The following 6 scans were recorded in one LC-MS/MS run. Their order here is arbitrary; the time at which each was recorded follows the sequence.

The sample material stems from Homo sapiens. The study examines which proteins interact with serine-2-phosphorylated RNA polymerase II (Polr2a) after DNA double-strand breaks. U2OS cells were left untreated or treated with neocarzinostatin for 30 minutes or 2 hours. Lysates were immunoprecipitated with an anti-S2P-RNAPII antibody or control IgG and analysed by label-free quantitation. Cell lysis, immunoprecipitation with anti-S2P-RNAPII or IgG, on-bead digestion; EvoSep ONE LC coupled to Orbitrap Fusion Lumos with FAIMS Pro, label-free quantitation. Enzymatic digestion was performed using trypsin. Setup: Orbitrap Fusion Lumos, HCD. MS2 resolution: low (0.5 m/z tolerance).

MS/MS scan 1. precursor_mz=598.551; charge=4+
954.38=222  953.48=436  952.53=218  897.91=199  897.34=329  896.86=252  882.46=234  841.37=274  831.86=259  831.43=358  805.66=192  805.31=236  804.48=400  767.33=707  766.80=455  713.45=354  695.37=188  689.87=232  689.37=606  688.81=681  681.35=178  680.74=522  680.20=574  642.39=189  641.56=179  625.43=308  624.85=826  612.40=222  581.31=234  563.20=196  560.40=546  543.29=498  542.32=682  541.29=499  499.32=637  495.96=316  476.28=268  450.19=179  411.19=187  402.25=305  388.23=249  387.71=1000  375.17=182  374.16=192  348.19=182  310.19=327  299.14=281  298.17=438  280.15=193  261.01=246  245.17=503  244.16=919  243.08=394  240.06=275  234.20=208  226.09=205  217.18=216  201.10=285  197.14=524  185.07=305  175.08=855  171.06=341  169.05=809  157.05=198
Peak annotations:
175.08	y1 +R
402.25	y3 +VK
495.96	y8^2
624.85	y10^2 +EE
688.81	y11^2 +Q
767.33	y13^2 +GV
831.43	y14^2 +E
897.34	y15^2 +M
953.48	y16^2 +I
157.05	y1-H2O
581.31	b6-H2O
841.37	b8-H2O
Potential peptides:
1. TSTPVIMEGVQEETDTRDVKR (0.99)
Elution time: 24.1 minutes

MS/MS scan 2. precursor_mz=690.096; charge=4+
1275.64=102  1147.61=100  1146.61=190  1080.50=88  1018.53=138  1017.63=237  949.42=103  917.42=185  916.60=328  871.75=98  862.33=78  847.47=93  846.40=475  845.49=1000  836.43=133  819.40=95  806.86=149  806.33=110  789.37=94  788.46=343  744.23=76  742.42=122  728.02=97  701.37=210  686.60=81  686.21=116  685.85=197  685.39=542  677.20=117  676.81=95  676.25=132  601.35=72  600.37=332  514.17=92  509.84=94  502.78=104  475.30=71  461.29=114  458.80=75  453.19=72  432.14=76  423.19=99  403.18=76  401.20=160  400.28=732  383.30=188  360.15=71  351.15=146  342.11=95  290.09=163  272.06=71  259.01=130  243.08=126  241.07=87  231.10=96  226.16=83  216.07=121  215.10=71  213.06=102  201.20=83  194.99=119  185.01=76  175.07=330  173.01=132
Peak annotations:
175.07	y1 +R
400.28	y3 +PK
600.37	y5 +SI
701.37	y6 +T
788.46	y7 +S
845.49	y8 +G
916.60	y9 +A
458.80	y9^2
1017.63	y10 +T
1146.61	y11 +E
1275.64	y12 +E
216.07	b2 +KS
836.43	b7
949.42	b8 +L
475.30	b8^2
1080.50	b9 +M
685.39	b12^2 +SSD
806.86	b14^2 +LE
432.14	b4-H2O
676.81	b12-NH3^2 or b12-H2O^2
819.40	b7-NH3 or b23^3
401.20	y3 M+1
601.35	y5 M+1
789.37	y7 M+1
846.40	y8 M+1
917.42	y9 M+1
1018.53	y10 M+1
1147.61	y11 M+1
Potential peptides:
1. KSFSKEELMSSDLEETAGSTSIPKR (0.99)
Elution time: 25.8 minutes

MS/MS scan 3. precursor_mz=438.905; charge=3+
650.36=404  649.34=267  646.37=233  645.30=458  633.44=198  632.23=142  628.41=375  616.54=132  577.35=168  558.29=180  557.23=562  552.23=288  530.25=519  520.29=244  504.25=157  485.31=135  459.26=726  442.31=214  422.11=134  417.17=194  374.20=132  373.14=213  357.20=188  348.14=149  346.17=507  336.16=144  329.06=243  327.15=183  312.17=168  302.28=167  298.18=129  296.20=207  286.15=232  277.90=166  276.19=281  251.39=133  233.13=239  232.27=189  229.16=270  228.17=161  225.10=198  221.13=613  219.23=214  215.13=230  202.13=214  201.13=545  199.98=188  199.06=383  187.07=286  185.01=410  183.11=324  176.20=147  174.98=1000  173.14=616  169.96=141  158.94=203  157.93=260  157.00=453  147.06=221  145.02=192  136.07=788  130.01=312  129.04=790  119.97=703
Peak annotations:
174.98	y1 +R
346.17	y3 +NG
459.26	y4 +L
530.25	y5 +A
645.30	y6 +D
442.31	b4
557.23	b5 +D
183.11	b2-NH3
646.37	y6 M+1
Potential peptides:
1. KAELDIDALNGR (0.99)
Elution time: 25.9 minutes

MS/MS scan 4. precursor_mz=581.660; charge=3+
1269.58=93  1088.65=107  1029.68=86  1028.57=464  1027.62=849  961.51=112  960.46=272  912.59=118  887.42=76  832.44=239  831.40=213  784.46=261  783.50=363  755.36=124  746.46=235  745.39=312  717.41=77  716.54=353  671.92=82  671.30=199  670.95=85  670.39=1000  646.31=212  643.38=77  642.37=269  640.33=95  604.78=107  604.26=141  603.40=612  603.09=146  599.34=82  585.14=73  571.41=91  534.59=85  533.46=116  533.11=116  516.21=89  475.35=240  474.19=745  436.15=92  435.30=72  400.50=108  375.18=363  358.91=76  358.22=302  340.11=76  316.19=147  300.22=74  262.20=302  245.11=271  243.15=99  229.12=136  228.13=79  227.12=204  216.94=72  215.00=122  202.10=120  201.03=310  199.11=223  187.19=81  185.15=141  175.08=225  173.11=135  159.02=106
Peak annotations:
175.08	y1 +R
262.20	y2 +S
375.18	y3 +L
474.19	y4 +V
603.40	y5 +E
716.54	y6 +L
358.91	y6^2
831.40	y7 +D
960.46	y8 +E
599.34	b5
300.22	b5^2
670.39	b6 +A
783.50	b7 +L
912.59	b8 +E
1027.62	b9 +D
1269.58	b11 +LE
245.11	y2-NH3
642.37	a6
475.35	y4 M+1
604.26	y5 M+1
717.41	y6 M+1
961.51	y8 M+1
1028.57	b9 M+1
Potential peptides:
1. ERLLSALEDLEVLSR (0.99)
Elution time: 75.7 minutes

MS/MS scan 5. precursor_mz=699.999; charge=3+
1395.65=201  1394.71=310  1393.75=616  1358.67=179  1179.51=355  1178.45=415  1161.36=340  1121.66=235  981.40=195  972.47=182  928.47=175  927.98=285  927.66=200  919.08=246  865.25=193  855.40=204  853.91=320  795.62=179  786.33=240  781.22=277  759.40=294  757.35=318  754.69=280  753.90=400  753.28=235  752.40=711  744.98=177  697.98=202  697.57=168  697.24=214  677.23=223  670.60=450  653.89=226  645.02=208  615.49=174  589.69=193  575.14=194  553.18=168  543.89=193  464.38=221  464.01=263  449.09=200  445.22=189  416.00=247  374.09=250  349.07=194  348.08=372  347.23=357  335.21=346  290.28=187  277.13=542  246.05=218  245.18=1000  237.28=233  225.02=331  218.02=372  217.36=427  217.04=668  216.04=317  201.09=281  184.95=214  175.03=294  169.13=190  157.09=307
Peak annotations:
175.03	y1 +R
335.21	y2 +C[Carbamidomethyl]
464.38	y3 +E
752.40	y5 +C[Carbamidomethyl]K
1121.66	y8 +QQL
1178.45	y9 +G
589.69	y9^2
653.89	y10^2 +Q
1393.75	y11 +S
697.24	y11^2
853.91	y14^2 +EAL
927.66	y15^2 +F
245.18	b2 +FP
157.09	y1-H2O
217.04	a2
645.02	y10-H2O^2 or y16-H2O^3
744.98	b13-H2O^2 or y12-H2O^2
753.90	y12^2 or b13^2
753.28	y5 M+1
1179.51	y9 M+1
1394.71	y11 M+1
Potential peptides:
1. FPFEALSQGQQLC[Carbamidomethyl]KEC[Carbamidomethyl]R (0.99)
Elution time: 43.7 minutes

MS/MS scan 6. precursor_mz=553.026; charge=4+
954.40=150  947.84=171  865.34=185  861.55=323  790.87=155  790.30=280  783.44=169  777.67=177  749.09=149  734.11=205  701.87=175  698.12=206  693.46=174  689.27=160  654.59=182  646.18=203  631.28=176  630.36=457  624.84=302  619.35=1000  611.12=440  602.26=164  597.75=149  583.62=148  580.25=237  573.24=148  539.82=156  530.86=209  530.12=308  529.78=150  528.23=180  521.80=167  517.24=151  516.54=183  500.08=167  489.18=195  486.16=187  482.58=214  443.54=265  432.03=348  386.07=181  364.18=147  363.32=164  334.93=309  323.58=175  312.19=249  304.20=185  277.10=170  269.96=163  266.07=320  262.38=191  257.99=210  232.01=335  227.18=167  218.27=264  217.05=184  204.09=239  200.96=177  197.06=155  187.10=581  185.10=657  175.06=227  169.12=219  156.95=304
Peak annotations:
175.06	y1 +R
363.32	y3 +ST
619.35	y6 +GQA
530.12	y10^2
790.30	y15^2
185.10	b2 +LA
630.36	b5 +VWC[Carbamidomethyl]
156.95	a2 or y1-H2O
611.12	y11^2 or b11-H2O^2
631.28	b5 M+1
Potential peptides:
1. LAVWC[Carbamidomethyl]ALSSYSSHKGQASTR (0.99)
Elution time: 36.5 minutes